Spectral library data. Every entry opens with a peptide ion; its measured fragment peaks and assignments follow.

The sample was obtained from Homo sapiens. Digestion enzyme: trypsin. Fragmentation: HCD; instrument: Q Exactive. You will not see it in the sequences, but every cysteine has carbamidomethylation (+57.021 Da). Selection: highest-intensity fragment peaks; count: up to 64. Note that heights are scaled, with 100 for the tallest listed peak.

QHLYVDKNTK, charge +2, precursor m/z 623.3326
108.947 3
110.071 9 imm. H
129.102 19 y1-H2O
130.086 4 y1-NH3
147.113 8 y1
176.082 1
208.137 3
220.119 21
221.103 25
223.155 4 int(HL-CO)
226.119 3
230.150 3 y2-H2O
244.129 6 int(DK)
248.114 38 b2-H2O
248.160 12 y2
249.098 100 b2-NH3
249.160 3 int(LY-CO)
251.150 6 int(HL)
266.125 19 b2
277.155 4 int(LY)
279.145 2
334.186 6
343.198 2 int(VDK)
344.193 3 y3-H2O
345.176 5 y3-NH3
361.198 11 b3-H2O
362.181 32 b3-NH3
362.203 14 y3
379.208 14 b3
472.288 3 y4-H2O
490.297 25 y4
491.247 4 b8-NH3²⁺
497.250 8
506.262 3 int(YVDK)
524.260 6 b4-H2O
525.244 14 b4-NH3
541.273 3 b9-H2O²⁺
541.767 3 b9-NH3²⁺
559.302 10 y9²⁺
587.313 3 y5-H2O
588.299 3 y5-NH3
596.318 3
596.806 3
605.323 26 y5
605.816 12
614.326 49 precursor-H2O²⁺
620.304 4
686.382 3 y6-H2O
704.391 26 y6
721.349 4
733.388 5
738.355 11 b6-H2O
739.345 8 b6-NH3
834.433 4
849.441 6 y7-H2O
850.433 5 y7-NH3
866.450 5 b7-H2O
867.454 57 y7
962.531 7 y8-H2O
963.513 5 y8-NH3
980.540 57 y8
1082.527 2 b9-NH3
1099.554 2 b9
1100.546 3
Conf.: 99%

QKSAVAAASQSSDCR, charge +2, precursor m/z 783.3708
101.071 2 a1
116.935 4
129.102 22
145.505 3
175.119 3 y1
222.123 6
239.150 32 b2-H2O
240.134 28 b2-NH3
257.161 5 b2
258.144 4 int(SAV)
309.155 4
311.171 6
315.166 2
327.166 5 b3-NH3
329.181 3 int(SAVA)
335.149 39 y2
339.203 4
344.192 6 b3
370.208 3
380.191 3
386.238 2 int(KSAV)
397.218 4 b4-H2O
398.202 11 b4-NH3
415.229 4 b4
468.291 4
469.239 3
469.276 9
479.260 2
496.287 11 b5-H2O
497.269 8 b5-NH3
514.298 4 b5
537.208 3 y4
540.314 5
567.324 7 b6-H2O
568.306 5 b6-NH3
585.332 3 b6
611.351 2
624.239 8 y5
638.360 5 b7-H2O
639.343 4 b7-NH3
656.371 2 b7
684.411 2
709.398 4 b8-H2O
710.386 2 b8-NH3
719.339 6 y14²⁺
727.407 2 b8
752.298 6 y6
765.357 5
765.853 6
766.344 3
774.363 54 precursor-H2O²⁺
839.329 30 y7
910.366 40 y8
981.402 53 y9
1034.428 2 y10-H2O
1035.413 2 y10-NH3
1052.439 100 y10
1151.508 32 y11
1213.579 6 b13-H2O
1214.566 4 b13-NH3
1222.545 22 y12
1231.595 3 b13
1291.567 4 y13-H2O
1309.577 71 y13
Conf.: 99%